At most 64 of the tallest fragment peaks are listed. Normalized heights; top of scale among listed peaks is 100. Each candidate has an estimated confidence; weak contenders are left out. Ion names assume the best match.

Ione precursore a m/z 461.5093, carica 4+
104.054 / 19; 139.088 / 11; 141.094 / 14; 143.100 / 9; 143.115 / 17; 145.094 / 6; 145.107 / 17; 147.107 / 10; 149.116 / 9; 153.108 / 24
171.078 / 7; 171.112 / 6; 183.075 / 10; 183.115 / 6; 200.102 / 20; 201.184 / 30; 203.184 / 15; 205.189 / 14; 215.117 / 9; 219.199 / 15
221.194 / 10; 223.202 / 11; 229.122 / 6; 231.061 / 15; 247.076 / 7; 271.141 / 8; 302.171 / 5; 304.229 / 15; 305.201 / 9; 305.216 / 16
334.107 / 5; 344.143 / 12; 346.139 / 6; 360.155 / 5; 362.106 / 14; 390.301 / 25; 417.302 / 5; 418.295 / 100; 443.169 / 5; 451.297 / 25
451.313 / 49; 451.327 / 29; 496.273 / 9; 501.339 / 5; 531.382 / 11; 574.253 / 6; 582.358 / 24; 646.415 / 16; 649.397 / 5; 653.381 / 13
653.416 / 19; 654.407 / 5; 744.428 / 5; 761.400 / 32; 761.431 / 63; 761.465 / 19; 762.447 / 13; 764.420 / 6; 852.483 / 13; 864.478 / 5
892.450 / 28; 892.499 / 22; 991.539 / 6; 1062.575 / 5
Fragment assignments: 451.313 is y1 | 582.358 is y2 | 852.483 is y5 | 418.295 is b1 | 531.382 is b2 | 646.415 is b3 | 761.431 is b4 | 991.539 is b6 | 1062.575 is b7 | 764.420 is y4-NH3 | 390.301 is a1 | 271.141 is internal AQA | 344.143 is internal IDD | 346.139 is internal DMV | 104.054 is imm(M)
Sequence: (itraq8)-LIDDMVAQAMK(itraq8)
Est. probability: 99%
Modifications: an iTRAQ 8-plex tag on the N-terminus and an iTRAQ 8-plex tag on K11
Chemical formula: C66[13C]14H139N19[15N]2O23S2
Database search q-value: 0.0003
From protein: Isocitrate dehydrogenase [NADP] (IDH1, A0ABI7YFB6)
Protein positions: 261-271
Protein's organism: Felis catus
Order not shown by the fragments: M5-V6, Q8-A9

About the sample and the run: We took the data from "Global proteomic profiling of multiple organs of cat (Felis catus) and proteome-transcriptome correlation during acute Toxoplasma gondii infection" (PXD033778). Sampled organism(s): Felis catus. Sample conditions: time: 7 days post-infection. The enzyme used for digestion was trypsin. MS instrument: TripleTOF 5600.